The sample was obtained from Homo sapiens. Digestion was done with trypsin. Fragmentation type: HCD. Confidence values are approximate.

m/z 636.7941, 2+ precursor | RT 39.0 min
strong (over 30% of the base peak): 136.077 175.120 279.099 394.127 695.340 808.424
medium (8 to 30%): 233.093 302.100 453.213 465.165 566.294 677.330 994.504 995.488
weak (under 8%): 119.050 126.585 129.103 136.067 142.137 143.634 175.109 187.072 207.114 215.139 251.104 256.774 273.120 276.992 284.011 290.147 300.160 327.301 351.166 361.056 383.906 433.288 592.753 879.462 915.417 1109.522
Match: YDDAIQ(deam)LYDR 0.99
PTMs: deamidation on Q6
Molecular formula: C56H81N13O21
Monoisotopic mass: 1271.5670 Da
Mass error: +5.2 ppm
Ions assigned: {"imm. Y": 136.08, "y1": 175.12, "b3": 394.13, "y5": 695.34, "y6": 808.42, "b2": 279.10, "y4": 566.29, "y5-H2O": 677.33, "internal-DDA": 302.10, "y3": 453.21, "b4": 465.17, "y7": 879.46, "y9": 1109.52, "a2": 251.10, "y2-NH3": 273.12, "y2": 290.15, "internal-DA": 187.07}